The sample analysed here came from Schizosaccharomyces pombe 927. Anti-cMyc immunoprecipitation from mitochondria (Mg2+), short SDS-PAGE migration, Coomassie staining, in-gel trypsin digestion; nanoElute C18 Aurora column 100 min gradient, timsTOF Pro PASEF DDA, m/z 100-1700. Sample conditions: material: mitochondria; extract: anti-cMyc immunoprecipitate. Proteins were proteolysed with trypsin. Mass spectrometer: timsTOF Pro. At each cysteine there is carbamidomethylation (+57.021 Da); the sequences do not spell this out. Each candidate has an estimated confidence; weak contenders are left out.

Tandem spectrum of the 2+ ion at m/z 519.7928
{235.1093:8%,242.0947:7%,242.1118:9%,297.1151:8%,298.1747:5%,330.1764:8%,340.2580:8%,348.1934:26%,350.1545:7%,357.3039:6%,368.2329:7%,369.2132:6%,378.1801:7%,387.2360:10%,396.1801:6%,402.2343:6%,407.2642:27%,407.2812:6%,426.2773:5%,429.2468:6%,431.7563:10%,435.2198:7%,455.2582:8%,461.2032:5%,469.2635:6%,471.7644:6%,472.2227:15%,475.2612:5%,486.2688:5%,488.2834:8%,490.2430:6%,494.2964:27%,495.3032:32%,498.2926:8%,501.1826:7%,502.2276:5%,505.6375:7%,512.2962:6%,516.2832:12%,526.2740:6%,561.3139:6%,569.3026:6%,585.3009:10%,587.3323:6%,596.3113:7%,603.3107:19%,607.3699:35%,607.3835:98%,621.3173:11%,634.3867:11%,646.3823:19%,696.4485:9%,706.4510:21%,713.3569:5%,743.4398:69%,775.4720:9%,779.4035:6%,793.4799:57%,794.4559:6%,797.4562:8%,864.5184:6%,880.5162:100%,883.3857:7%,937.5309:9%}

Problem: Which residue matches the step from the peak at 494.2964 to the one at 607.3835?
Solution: The gap amounts to 113.0871; the matching residue is leucine or isoleucine (L/I) at residue mass 113.0841.

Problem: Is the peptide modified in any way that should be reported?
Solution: None.

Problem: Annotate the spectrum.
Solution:
y(8)+: 880.5162
y(5)+: 607.3835
y(7)+: 793.4799
y(4)+: 494.2964
y(3)+: 407.2642
int LSF: 348.1934
y(6)+: 706.4510
y(8)-H2O++: 431.7563
y(7)-H2O+: 775.4720
b(8)+: 779.4035

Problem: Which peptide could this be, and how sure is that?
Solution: SASSVLSFIK
Confidence: 99%

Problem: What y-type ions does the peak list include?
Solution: y3, y4, y5, y6, y7 and y8.

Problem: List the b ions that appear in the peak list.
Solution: b8.

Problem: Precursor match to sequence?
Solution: Against the calculated m/z of 519.7951, the error is -4.5 ppm.

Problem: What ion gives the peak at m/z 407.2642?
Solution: Peak at m/z 407.2642, assigned y(3)+: the last 3 residues (FIK), charge 1+.